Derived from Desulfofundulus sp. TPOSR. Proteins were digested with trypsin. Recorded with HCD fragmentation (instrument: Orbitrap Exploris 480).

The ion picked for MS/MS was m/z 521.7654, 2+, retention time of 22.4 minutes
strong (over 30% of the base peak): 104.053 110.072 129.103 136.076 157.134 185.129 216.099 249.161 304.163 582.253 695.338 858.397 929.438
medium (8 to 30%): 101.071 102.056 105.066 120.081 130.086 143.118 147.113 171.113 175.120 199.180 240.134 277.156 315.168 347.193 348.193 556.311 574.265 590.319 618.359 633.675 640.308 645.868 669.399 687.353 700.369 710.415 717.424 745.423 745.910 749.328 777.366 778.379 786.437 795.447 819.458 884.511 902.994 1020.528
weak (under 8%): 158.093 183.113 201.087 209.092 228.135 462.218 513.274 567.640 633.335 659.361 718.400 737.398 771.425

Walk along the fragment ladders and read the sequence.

The precursor at m/z 521.7654, charge 2+, has a neutral mass of 1041.516 Da.

y series, C-terminal end first, starting from the mass of water plus a proton (19.018):
y1 175.120: +156.102 = R
y2 304.163: +129.043 = E
y4 582.253: +278.090 = a mass that would fit D + Y, or F + M, or M + M(+15.99)
y5 695.338: +113.085 = L/I
y6 858.397: +163.059 = Y
y7 929.438: +71.041 = A
From the last y ion to the intact peptide (MH+): 113.09 = L/I

b ions in order from the N-terminus, measured from a proton (1.007):
b2 185.129: +184.122 = a mass that would fit A + L/I
b3 348.193: +163.064 = Y

Together the steps give LAYL[gap 278.090]ER, with each open stretch written as its mass. Mass does not tell L from I, so L stands for either.

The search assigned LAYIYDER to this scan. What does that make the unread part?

YD accounts for the 278.090 gap (calc. 278.090).
Total: 1041.513 Da calculated, 1041.516 Da from the precursor.

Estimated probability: 0.99
Fragment ions:
  136.08 immonium Y
  858.40 y6+
  582.25 y4+
  304.16 y2+
  157.13 a2+
  695.34 y5+
  929.44 y7+
  249.16 internal-YI-CO
  185.13 b2+
  175.12 y1+
  348.19 b3+
  102.06 immonium E
  277.16 internal-YI
  158.09 y1-NH3+